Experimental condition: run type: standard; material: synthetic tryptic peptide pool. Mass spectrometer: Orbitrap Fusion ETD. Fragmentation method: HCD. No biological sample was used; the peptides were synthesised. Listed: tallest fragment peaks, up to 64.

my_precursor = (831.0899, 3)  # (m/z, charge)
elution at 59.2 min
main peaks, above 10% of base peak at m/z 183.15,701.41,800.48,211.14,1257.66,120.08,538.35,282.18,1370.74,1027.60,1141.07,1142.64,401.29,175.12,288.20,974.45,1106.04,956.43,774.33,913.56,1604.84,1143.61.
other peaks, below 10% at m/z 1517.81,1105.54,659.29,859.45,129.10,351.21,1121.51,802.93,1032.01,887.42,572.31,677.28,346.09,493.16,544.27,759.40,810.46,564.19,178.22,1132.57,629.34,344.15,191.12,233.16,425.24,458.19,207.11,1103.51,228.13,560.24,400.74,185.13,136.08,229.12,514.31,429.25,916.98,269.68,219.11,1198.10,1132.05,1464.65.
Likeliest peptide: PIAFDDDLSFLDDNLVYHILR, probability 99%
Mods: none; Formula: C115H171N27O35; Theoretical neutral mass: 2490.2431 Da; Error: +1.9 ppm; Cleavages seen: 19 of 20
Interpreted peaks: y1 at 175.12 | y2 at 288.20 | y3 at 401.29 | y4 at 538.35 | y4++ at 269.68 | y5 at 701.41 | y5++ at 351.21 | y6 at 800.48 | y6++ at 400.74 | y7 at 913.56 | y8 at 1027.60 | y8++ at 514.31 | y9 at 1142.64 | y10 at 1257.66 | y10++ at 629.34 | y11 at 1370.74 | y12 at 1517.81 | y12++ at 759.40 | y13 at 1604.84 | y13++ at 802.93 | y14++ at 859.45 | y15++ at 916.98 | y17++ at 1032.01 | y18++ at 1105.54 | y19++ at 1141.07 | b2 at 211.14 | b3 at 282.18 | b4 at 429.25 | b5 at 544.27 | b6 at 659.29 | b7 at 774.33 | b8 at 887.42 | b9 at 974.45 | b10 at 1121.51 | b13 at 1464.65 | y19-H2O++ at 1132.05 | b9-H2O at 956.43 | b10-H2O at 1103.51 | a2 at 183.15 | int IA at 185.13 | int AF-CO at 191.12 | int AF at 219.11 | int NL at 228.13 | int DL at 229.12 | int DDL at 344.15 | int DDD at 346.09 | int LDDN at 458.19 | int FDDD at 493.16 | immonium F at 120.08 | immonium Y at 136.08 | y18++ M+1 at 1106.04